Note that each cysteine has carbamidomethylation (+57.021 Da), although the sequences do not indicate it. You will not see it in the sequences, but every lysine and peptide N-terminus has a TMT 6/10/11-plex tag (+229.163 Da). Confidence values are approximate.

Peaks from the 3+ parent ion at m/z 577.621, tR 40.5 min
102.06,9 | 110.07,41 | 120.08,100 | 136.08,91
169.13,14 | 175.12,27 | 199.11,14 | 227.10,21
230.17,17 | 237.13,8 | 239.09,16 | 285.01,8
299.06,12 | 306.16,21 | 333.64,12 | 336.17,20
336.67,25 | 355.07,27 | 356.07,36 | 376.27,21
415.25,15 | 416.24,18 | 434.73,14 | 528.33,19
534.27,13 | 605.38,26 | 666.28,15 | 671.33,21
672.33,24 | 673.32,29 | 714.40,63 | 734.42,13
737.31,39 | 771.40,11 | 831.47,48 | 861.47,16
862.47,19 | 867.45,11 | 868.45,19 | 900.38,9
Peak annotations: [(102.06, "Imm-E"), (120.08, "Imm-F"), (136.08, "Imm-Y"), (175.12, "y1"), (230.17, "tag ion"), (416.24, "y7++"), (605.38, "y5"), (666.28, "b3"), (734.42, "y6"), (737.31, "b4"), (831.47, "y7"), (900.38, "b5")]
Call: M(+15.99)CEAYPEFLAVR - secure
PTMs: oxidation on M1
Formula: C74[13C]4H120N17[15N]O22S2
Calculated monoisotopic mass: 1729.8371 Da
Matched intensity: 42%
Bonds covered: 6 of 11
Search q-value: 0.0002
Stretches of unproven order: M1-E3, F8-V11
Apparently also in the isolation window: ANLADFPVHVEMR [z=3] - y2 306.16, b2 415.25, b3 528.33, y4 534.27, y5 671.33, b5 714.40, b6 861.47, y7 867.45

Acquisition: Source species: Oceanidesulfovibrio marinus. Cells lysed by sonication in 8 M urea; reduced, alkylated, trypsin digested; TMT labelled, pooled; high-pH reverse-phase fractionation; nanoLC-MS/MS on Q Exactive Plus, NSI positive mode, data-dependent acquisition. Protease for the digest: trypsin. Instrument: Q Exactive Plus; fragmentation: HCD.